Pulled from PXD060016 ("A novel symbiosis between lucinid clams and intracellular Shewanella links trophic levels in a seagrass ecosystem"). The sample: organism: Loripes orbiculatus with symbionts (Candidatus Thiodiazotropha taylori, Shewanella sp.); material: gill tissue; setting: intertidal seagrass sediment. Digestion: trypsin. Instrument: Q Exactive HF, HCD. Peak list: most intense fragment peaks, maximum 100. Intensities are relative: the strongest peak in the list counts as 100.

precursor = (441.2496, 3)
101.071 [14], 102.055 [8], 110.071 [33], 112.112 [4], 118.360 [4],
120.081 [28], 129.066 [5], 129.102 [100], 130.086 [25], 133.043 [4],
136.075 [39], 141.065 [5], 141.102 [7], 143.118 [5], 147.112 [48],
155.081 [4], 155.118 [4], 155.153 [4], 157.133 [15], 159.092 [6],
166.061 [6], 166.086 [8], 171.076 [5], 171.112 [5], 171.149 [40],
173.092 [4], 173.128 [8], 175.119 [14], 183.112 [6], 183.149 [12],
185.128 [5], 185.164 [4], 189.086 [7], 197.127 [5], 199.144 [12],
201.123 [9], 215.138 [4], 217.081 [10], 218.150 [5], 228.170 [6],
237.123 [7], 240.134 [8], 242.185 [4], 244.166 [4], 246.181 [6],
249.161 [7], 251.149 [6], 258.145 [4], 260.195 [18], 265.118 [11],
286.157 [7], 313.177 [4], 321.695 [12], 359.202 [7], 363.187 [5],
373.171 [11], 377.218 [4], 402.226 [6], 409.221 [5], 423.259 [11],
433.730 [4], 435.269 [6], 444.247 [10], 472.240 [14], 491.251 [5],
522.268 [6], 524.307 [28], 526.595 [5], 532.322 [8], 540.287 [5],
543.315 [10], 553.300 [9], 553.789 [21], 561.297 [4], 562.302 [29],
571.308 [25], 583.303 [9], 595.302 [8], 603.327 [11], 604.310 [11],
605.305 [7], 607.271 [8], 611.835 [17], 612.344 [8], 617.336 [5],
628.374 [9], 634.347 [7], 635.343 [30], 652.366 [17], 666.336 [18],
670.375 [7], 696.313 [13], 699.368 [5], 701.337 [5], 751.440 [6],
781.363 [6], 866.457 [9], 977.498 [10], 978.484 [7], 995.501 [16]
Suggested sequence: VVKEDVQTYIK - confident
PTMs: none | Elemental formula: C60H100N14O19 | Calculated mass: 1320.7289 Da | Mass error: -1.5 ppm | Backbone bonds with an ion: 10 of 10 | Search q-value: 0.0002 | Precursor neutral mass: 1320.727 Da
Peak identities: 147.112: y1, 260.195: y2, 423.259: y3, 524.307: y4, 652.366: y5, 751.440: y6, 866.457: y7, 433.730: y7++, 995.501: y8, 562.302: y9++, 611.835: y10++, 199.144: b2, 571.308: b5, 286.157: b5++, 670.375: b6, 129.102: y1-H2O, 130.086: y1-NH3, 242.185: y2-H2O, 635.343: y5-NH3, 977.498: y8-H2O, 978.484: y8-NH3, 553.789: y9-NH3++, 603.327: y10-NH3++, 155.118: b3-H2O++, 553.300: b5-H2O, 171.149: a2, 543.315: a5, 228.170: VK internal, 237.123: TY-CO internal, 240.134: KE-H2O internal, 258.145: KE internal, 265.118: TY internal, 373.171: KED internal, 472.240: VKED internal, 101.071: imm Q, 102.055: imm E, 136.075: imm Y